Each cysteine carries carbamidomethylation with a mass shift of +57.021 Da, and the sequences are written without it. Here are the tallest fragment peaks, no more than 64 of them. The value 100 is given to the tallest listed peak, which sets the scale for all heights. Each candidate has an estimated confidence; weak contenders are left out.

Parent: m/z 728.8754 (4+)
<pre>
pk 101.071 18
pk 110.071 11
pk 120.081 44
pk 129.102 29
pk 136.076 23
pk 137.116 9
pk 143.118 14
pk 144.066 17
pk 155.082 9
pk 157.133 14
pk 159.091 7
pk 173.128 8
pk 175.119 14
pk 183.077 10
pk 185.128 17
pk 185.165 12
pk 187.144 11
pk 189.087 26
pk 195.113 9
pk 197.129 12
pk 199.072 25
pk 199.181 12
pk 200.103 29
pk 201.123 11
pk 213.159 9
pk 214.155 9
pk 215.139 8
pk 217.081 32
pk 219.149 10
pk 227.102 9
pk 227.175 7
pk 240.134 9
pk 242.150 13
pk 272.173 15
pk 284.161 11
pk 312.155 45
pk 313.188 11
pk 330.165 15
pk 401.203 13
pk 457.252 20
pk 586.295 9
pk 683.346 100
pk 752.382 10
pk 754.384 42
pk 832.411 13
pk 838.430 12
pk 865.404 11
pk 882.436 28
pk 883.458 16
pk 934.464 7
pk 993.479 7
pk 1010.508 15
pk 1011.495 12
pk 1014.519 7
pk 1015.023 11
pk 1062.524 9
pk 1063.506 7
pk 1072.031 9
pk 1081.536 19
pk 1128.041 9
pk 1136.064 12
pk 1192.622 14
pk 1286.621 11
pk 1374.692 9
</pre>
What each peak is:
175.119 y1 +R
272.173 y2 +P
457.252 y4 +GQ
586.295 y5 +E
683.346 y6 +P
754.384 y7 +A
882.436 y8 +Q
1010.508 y9 +Q
1081.536 y10 +A
1014.519 y17++
1072.031 y18++ +D
1136.064 y19++ +Q
1192.622 y20++ +L
217.081 b2 +DT
330.165 b3 +L
401.203 b4 +A
838.430 b22+++
865.404 y8-NH3
993.479 y9-NH3
199.072 b2-H2O
312.155 b3-H2O
752.382 b7-H2O
189.087 a2
157.133 internal LA-CO
185.128 internal LA
187.144 internal TL-CO
197.129 internal TL-H2O
199.181 internal LI-CO
200.103 internal AQ
214.155 internal QL-CO
215.139 internal TL
227.102 internal PE
227.175 internal LI
242.150 internal QL
313.188 internal LAQ
101.071 imm Q
120.081 imm F
1015.023 y17++ isotope
Rank 1: DTLAQLQDCFRLIEKAQQAPEGQPR, probability 99%
Mass error: +3.9 ppm | Share of listed intensity explained: 71% | Protein match: Perilipin-4 (PLIN4, Q96Q06) | Location: 1223-1247 | Protein's organism: Homo sapiens

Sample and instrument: Sample species: Homo sapiens. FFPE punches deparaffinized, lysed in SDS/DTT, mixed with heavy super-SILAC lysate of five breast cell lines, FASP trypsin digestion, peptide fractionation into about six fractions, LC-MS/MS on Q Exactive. The sample: material: breast tumour tissue (FFPE) spiked with super-SILAC mix. The proteins underwent trypsin digestion. Precursor fragmentation: HCD.